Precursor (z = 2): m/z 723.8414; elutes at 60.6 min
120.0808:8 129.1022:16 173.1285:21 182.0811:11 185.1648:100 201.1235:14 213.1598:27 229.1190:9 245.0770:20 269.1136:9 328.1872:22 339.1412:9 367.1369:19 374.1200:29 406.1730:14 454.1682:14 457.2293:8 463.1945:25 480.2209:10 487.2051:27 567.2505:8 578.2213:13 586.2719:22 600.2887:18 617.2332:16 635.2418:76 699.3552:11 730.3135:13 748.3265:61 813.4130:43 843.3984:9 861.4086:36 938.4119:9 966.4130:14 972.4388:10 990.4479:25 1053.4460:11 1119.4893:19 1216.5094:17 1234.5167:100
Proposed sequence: VIDEELLGDGHSY (99%)
Elemental formula: C63H95N15O24 | Monoisotopic mass: 1445.6674 Da | Precursor mass error: +0.6 ppm | Matched intensity: 81% | Source protein: Proteasome subunit beta type-4 (PSMB4, P28070) | Protein positions: 116-128 | Measured neutral mass: 1445.668 Da | Termini: one end was not made by the enzyme
Peak identities: 182.0811 = y1; 185.1648 = a2; 201.1235 = int ID-CO; 213.1598 = b2; 229.1190 = int ID; 245.0770 = int DE; 269.1136 = y2; 328.1872 = b3; 367.1369 = int GDGH; 374.1200 = int DEE; 406.1730 = y3; 457.2293 = b4; 463.1945 = y4; 487.2051 = int IDEE; 578.2213 = y5; 586.2719 = b5; 617.2332 = y6-H2O; 635.2418 = y6; 699.3552 = b6; 730.3135 = y7-H2O; 748.3265 = y7; 843.3984 = y8-H2O; 861.4086 = y8; 972.4388 = y9-H2O; 990.4479 = y9; 1119.4893 = y10; 1216.5094 = y11-H2O; 1234.5167 = y11

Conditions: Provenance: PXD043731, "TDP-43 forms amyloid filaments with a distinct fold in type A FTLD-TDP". Derived from Homo sapiens. Digestion protease: chymotrypsin. Fragmentation: HCD; instrument: Orbitrap Eclipse.